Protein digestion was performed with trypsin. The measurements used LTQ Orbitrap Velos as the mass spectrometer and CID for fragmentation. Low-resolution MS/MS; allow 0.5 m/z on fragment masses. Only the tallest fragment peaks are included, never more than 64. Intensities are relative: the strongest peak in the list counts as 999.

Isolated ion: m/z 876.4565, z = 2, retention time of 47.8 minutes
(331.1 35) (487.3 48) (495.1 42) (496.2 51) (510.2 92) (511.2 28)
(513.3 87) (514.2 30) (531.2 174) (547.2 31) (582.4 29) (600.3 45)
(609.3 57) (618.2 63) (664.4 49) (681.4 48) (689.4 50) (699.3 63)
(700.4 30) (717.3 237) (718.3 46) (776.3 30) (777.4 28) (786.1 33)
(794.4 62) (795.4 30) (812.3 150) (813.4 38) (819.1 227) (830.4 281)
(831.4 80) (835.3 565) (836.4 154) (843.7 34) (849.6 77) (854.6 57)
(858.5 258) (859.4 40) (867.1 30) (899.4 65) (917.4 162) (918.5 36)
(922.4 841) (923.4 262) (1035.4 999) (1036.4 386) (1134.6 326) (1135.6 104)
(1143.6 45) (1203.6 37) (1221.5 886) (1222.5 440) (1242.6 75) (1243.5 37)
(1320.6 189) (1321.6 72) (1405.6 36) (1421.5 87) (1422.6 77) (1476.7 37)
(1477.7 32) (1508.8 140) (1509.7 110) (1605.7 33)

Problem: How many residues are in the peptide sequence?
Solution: Peptide length = 16 residues.

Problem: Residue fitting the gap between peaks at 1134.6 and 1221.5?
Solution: That is a gap of 86.9, so it matches serine (S) (residue mass 87.0).

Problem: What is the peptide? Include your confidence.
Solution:
1. DKSTVSVLSPEVYAEK: 0.99

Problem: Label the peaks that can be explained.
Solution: 1035.4 -> y9; 1221.5 -> y11; 922.4 -> y8; 835.3 -> y7; 1222.5 -> y11 13C; 1036.4 -> y9 13C; 1134.6 -> y10; 830.4 -> b8; 923.4 -> y8 13C; 717.3 -> b7; 819.1 -> y15++; 1320.6 -> y12; 531.2 -> b5; 917.4 -> b9; 836.4 -> y7 13C; 812.3 -> b8-H2O; 1508.8 -> y14; 1509.7 -> y14 13C; 1135.6 -> y10 13C; 510.2 -> y4; 513.3 -> b5-H2O; 1421.5 -> y13; 831.4 -> b8 13C; 1422.6 -> y13 13C; 1242.6 -> b12; 1321.6 -> y12 13C; 899.4 -> b9-H2O; 618.2 -> b6; 699.3 -> b7-H2O; 609.3 -> y5; 689.4 -> a7; 718.3 -> b7 13C; 600.3 -> b6-H2O; 1143.6 -> b11; 1476.7 -> b14; 1203.6 -> y11-H2O; 1243.5 -> b12 13C; 1405.6 -> b13; 918.5 -> b9 13C; 331.1 -> b3; 1605.7 -> b15; 1477.7 -> b14 13C; 700.4 -> b7-H2O 13C; 511.2 -> y4 13C

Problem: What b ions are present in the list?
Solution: b3, b5, b6, b7, b8, b9, b11, b12, b13, b14 and b15.

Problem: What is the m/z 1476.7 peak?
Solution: The signal at m/z 1476.7 is annotated b14: the first 14 residues (DKSTVSVLSPEVYA), charge 1+.